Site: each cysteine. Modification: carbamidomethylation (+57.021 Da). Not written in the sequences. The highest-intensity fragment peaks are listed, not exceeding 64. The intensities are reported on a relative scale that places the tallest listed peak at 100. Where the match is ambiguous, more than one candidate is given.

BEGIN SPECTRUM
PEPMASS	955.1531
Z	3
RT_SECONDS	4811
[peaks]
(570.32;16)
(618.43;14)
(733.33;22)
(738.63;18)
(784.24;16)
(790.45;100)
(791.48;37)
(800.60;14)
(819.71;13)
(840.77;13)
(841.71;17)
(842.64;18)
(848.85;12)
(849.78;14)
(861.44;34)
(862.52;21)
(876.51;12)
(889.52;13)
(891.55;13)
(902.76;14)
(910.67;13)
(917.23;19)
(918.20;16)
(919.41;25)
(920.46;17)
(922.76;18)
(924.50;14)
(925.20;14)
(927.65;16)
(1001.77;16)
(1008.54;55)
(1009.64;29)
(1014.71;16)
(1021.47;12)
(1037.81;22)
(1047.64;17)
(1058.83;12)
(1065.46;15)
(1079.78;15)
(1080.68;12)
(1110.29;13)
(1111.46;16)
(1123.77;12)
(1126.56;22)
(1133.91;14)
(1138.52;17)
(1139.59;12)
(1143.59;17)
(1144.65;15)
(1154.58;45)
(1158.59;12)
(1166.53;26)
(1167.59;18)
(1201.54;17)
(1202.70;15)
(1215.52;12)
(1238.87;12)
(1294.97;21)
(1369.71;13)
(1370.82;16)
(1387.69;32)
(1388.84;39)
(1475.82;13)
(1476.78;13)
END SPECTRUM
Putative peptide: QTIQVSLM(+15.99)LNGWPVISAFAGDQDVTR picked at isotope +1, probability 90%
Elemental formula: C126H200N34O40S; Theoretical neutral mass: 2861.4382 Da; Matched intensity: 47%; Cleavages seen: 10 of 25; Neutral mass: 2862.437 Da (M+1 peak); Residues the ladder does not order: Q1-V5, S6-L9, N10-G11, P13-I15, S16-A17, Q22-R26
Peak assignments:
y7	790.45
y9	1008.54
y7 iso1	791.48
y8	861.44
b12	1387.69
y9 iso1	1009.64
y11	1166.53
y6	733.33
b10-H2O	1126.56
y8 iso1	862.52
y17^2+	917.23
y11 iso1	1167.59
y14^2+	738.63
b11	1201.54
b5	570.32
b18^2+	1001.77
b20^2+	1065.46
b11 iso1	1202.70
y5	618.43
a8	889.52
y14	1475.82
b12-H2O	1369.71
y14 iso1	1476.78
b15^2+	848.85

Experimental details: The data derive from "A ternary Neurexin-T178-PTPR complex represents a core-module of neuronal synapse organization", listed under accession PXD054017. Organisms in this study: Mus musculus and Rattus norvegicus. Protein cleavage by trypsin. Fragmentation technique: CID. The fragment scans are low resolution (about ±0.5 m/z).